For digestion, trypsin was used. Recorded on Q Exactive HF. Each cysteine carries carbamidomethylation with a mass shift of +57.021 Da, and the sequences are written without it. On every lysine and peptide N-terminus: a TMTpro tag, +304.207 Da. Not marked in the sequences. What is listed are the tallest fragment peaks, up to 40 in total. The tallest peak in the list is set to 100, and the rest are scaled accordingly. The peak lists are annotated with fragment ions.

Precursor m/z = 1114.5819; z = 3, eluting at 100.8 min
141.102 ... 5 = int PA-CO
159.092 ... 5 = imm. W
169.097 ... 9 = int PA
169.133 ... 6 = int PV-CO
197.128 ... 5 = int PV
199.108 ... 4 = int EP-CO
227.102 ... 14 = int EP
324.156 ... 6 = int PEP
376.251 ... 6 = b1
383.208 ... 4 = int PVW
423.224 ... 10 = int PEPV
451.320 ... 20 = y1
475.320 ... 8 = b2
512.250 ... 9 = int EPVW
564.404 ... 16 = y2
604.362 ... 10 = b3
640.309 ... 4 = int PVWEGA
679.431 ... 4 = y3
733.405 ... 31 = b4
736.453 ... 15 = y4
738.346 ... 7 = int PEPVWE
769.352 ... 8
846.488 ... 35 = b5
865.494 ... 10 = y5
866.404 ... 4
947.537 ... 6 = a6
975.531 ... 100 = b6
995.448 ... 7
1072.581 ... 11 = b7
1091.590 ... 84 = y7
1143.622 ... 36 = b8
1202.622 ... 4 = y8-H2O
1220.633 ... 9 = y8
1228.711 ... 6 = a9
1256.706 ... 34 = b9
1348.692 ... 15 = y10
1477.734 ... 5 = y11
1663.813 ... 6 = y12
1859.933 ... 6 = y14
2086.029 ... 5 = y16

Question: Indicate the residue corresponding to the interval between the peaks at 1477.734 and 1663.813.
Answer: Difference 186.079, in line with tryptophan (W) (residue mass 186.079).

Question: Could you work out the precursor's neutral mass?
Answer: 3340.724 Da, the result of (m/z minus 1.00728) times 3.

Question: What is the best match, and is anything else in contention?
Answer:
  AVEELEPAIPEPVWEGAEPEEGDIK (0.99)

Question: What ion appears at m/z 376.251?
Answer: m/z 376.251 is b1: the first residue (A), charge 1+.

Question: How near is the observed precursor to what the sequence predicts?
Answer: Calculated m/z: 1114.5810; error: +0.8 ppm.

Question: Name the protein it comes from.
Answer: KN motif and ankyrin repeat domains 4 (Kank4, D4A6X3), residues 229 to 253.

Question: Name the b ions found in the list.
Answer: b1, b2, b3, b4, b5, b6, b7, b8 and b9.